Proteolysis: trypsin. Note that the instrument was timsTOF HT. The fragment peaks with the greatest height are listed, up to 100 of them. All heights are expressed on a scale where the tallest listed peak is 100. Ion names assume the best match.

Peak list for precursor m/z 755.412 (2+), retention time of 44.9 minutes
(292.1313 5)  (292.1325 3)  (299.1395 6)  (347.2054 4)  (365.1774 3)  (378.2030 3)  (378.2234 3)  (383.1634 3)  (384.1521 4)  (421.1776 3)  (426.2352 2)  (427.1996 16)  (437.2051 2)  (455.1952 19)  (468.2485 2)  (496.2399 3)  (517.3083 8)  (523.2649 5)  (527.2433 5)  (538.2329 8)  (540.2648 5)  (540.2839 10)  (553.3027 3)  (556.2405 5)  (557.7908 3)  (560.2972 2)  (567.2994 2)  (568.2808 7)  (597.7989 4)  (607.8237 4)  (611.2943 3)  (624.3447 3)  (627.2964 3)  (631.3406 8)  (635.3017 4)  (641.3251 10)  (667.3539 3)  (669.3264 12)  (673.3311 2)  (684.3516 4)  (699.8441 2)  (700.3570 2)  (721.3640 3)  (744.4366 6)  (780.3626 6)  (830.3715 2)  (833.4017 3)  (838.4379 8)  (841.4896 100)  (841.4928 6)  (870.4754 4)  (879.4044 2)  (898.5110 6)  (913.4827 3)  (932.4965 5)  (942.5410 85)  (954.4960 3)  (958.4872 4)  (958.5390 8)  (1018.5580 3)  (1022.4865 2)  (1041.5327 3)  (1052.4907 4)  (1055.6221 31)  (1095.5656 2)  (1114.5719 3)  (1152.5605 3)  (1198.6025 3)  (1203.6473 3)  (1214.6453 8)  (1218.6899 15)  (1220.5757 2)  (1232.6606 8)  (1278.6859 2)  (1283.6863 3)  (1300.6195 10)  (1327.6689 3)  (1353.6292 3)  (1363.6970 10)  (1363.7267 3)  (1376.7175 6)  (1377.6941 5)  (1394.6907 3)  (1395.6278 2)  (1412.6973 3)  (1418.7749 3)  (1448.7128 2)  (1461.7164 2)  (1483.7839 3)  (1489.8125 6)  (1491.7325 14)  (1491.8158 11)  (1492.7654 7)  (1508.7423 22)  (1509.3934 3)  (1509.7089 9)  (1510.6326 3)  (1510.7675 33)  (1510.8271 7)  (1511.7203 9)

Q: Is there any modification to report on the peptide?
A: No reportable modification.

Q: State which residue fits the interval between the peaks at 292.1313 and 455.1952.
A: With a residue mass of 163.0633, tyrosine (Y) matches the gap of 163.0639.

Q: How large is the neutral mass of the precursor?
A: Neutral mass = 2 × (m/z − 1.00728) = 1508.809 Da.

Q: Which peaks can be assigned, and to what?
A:
- y3, 347.2054
- y5, 517.3083
- y7, 744.4366
- y8, 841.4896
- y9, 942.5410
- y10, 1055.6221
- y11, 1218.6899
- b3, 292.1313
- b4, 455.1952
- b5, 568.2808
- b6, 669.3264
- y12-H2O, 1363.7267
- a4, 427.1996
- a5, 540.2839
- int. YIT, 378.2030
- int. ITPN, 426.2352

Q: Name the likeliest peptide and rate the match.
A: AGYYITPNIGLTAR
Probability: 99%
Runners-up: -

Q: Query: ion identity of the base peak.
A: For m/z 841.4896, the assignment is y8: the last 8 residues (PNIGLTAR), charge 1+.

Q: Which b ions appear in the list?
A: b3, b4, b5 and b6.

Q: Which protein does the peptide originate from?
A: PorT family protein (D1632_11095, A0A3M7LBI4), residues 152 to 165.

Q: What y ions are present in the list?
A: y3, y5, y7, y8, y9, y10 and y11.